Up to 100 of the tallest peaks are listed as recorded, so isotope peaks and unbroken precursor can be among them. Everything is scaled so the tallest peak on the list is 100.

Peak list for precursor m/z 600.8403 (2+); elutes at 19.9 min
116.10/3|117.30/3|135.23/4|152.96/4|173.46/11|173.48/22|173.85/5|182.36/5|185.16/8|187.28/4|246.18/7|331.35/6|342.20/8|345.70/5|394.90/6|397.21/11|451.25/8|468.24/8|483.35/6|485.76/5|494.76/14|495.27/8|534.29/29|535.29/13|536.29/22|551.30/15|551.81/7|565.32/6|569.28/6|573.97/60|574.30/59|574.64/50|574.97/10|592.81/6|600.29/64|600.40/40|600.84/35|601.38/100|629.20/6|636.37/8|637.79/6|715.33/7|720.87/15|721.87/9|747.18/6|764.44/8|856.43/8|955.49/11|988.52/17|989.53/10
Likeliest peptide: VLSHQAGYVVK, almost certain, 99%
Formula: C55H89N15O15
Precursor error: -0.2 ppm
Share of listed intensity explained: 22%
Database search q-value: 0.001
From protein: Adenylosuccinate lyase (ade8, B6K1C5)
Location: 402-412
Fragment matches: 185.16 [a2]; 246.18 [y2]; 451.25 [y8^2+]; 485.76 [y9-H2O^2+]; 494.76 [y9^2+]; 495.27 [y9^2+ iso1]; 551.30 [y10^2+]; 551.81 [y10^2+ iso1]; 565.32 [y5]; 600.84 [precursor^2+]; 636.37 [y6]; 764.44 [y7]; 856.43 [b8]; 955.49 [b9]; 988.52 [y9]; 989.53 [y9 iso1]

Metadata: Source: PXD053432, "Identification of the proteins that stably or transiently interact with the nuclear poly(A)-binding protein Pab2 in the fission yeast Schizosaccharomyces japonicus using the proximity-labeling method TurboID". Sample from Schizosaccharomyces japonicus. The study asks which proteins stably or transiently associate with the nuclear poly(A)-binding protein Pab2 in fission yeast Schizosaccharomyces japonicus, as part of work on Pab2's role in centromeric heterochromatin. Biotinylated proteins from a strain expressing Pab2-TurboID were compared with those from the untagged parental strain. The sample: material: vegetative cells; genotype: parental strain (untagged); treatment: no bait (parental control); extract: streptavidin enrichment of biotinylated proteins. The digestion used trypsin. Mass spectrometer Orbitrap Fusion, fragmentation HCD.